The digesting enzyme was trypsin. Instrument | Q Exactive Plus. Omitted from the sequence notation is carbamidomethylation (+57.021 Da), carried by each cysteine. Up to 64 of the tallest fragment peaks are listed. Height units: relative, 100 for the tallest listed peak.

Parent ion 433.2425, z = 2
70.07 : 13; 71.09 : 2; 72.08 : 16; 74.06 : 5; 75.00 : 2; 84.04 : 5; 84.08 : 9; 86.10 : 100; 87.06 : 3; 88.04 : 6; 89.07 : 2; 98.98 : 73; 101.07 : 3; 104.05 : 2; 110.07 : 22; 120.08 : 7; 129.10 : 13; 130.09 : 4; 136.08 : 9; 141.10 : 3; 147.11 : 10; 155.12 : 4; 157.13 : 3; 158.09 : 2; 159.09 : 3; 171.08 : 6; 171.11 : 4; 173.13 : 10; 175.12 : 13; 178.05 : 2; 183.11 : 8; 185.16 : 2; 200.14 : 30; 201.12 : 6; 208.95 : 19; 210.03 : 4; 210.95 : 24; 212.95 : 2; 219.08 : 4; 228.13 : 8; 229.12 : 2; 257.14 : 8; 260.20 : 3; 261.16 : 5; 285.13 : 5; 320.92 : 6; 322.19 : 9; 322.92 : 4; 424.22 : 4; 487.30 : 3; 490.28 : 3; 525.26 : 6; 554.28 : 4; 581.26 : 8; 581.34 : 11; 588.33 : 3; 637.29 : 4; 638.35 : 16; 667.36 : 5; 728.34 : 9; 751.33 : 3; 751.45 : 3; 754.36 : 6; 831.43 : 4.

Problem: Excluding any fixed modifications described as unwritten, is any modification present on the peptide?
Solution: No, there is none to report.

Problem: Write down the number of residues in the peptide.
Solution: Residues: 7.

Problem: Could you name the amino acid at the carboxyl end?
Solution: Lysine, symbol K.

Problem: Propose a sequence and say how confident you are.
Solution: NILTYNK (0.99)

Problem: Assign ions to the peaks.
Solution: immonium T (74.06); immonium K-NH3 (84.08); immonium L/I (86.10); a1 (87.06); y1-H2O (129.10); y1-NH3 (130.09); immonium Y (136.08); y1 (147.11); a2 (200.14); b2 (228.13); y2 (261.16); y3 (424.22); y4 (525.26); y5 (638.35); y6 (751.45)

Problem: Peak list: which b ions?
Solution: b2.

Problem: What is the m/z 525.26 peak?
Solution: The signal at m/z 525.26 is annotated y4: the last 4 residues (TYNK), charge 1+.

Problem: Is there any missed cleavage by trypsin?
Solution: Count: 0.